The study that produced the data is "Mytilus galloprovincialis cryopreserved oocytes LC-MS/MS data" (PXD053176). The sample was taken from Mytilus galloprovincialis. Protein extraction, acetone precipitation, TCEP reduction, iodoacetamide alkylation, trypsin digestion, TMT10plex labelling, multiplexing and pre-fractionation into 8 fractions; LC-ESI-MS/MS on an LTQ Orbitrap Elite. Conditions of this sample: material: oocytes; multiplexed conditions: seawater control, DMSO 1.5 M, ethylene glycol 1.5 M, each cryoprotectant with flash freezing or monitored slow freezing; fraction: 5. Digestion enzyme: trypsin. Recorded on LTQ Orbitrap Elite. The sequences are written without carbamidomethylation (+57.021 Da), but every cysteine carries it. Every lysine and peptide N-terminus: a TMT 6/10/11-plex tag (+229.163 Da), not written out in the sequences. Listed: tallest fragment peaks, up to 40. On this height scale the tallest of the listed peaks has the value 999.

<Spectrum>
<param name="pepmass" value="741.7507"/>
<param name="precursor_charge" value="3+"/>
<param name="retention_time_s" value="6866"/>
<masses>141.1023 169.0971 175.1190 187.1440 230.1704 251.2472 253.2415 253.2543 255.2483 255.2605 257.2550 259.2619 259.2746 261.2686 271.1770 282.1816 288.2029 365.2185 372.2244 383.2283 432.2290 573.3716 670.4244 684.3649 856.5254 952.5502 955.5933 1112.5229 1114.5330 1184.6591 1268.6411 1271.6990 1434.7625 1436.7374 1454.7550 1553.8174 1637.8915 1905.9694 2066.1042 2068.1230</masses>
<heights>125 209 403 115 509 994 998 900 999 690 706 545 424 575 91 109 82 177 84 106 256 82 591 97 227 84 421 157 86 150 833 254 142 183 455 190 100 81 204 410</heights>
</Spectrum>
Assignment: SDKYSGGDVSVPALTIR
Posterior probability: 0.99
Alternatives: -
Modifications: only the fixed ones | Elemental formula: C92[13C]8H165N23[15N]2O31 | Theoretical neutral mass: 2222.2312 Da | Share of listed intensity explained: 39% | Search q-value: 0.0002 | Species: Mytilus galloprovincialis | Neutral mass: 2222.230 Da | Order not shown by the fragments: S1-D2, G6-D8, A13-T15
What each peak is:
m/z 175.1190: y1 +R
m/z 288.2029: y2 +I
m/z 573.3716: y5 +ALT
m/z 670.4244: y6 +P
m/z 856.5254: y8 +SV
m/z 955.5933: y9 +V
m/z 1184.6591: y12 +GGD
m/z 1271.6990: y13 +S
m/z 1434.7625: y14 +Y
m/z 432.2290: b2 +SD
m/z 952.5502: b4 +KY
m/z 1268.6411: b8
m/z 684.3649: b9²⁺ +V
m/z 1454.7550: b10 +S
m/z 1553.8174: b11 +V
m/z 271.1770: y2-NH3
m/z 372.2244: y3-NH3
m/z 1436.7374: b10-H2O
m/z 282.1816: PAL internal
m/z 383.2283: VSVP internal
m/z 230.1704: tag ion